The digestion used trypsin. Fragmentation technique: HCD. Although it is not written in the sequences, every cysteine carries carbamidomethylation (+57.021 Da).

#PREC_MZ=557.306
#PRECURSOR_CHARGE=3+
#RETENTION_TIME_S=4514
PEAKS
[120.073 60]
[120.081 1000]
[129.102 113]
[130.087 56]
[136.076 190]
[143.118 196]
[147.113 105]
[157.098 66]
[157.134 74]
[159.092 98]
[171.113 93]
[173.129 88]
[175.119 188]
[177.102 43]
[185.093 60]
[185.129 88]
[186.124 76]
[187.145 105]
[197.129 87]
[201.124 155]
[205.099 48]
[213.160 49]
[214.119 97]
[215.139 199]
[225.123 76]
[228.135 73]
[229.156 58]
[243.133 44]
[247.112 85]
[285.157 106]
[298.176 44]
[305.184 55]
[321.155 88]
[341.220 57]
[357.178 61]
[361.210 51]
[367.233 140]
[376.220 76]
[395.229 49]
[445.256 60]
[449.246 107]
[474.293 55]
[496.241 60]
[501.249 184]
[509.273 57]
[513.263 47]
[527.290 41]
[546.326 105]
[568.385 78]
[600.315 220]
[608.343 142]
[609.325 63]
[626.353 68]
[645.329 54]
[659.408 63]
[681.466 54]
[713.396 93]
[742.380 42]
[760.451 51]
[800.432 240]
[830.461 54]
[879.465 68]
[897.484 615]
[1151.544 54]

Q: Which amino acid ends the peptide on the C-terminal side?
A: R, that is, arginine.

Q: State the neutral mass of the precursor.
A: From (m/z − 1.00728) × 3 we get 1668.896 Da.

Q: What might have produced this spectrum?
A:
  ELGINVFPSLVYYR	secure, 99%

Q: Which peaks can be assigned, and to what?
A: 120.08 (F immonium), 897.48 (y_7), 800.43 (y_6), 600.32 (y_4), 215.14 (a_2), 143.12 (int LG-CO), 136.08 (Y immonium), 175.12 (y_1), 501.25 (y_3), 201.12 (int SL), 608.34 (b_6-H2O), 449.25 (y_7++), 285.16 (int GIN), 214.12 (int NV), 171.11 (int LG), 713.40 (y_5), 173.13 (int SL-CO), 321.16 (y_2-NH3), 186.12 (int NV-CO), 225.12 (b_2-H2O), 228.14 (int IN), 626.35 (b_6), 879.47 (y_7-H2O), 157.10 (int PS-CO), 609.33 (b_6-NH3), 185.09 (int PS), 509.27 (b_5-H2O), 213.16 (int LV), 395.23 (b_4-H2O), 243.13 (b_2), 298.18 (int PSL), 527.29 (b_5)

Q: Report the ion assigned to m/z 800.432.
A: m/z 800.432 represents y_6, namely the last 6 residues (SLVYYR), charge 1+.

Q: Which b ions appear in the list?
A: b2, b5 and b6.

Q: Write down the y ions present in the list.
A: y1, y3, y4, y5, y6 and y7.

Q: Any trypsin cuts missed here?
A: No missed cleavages.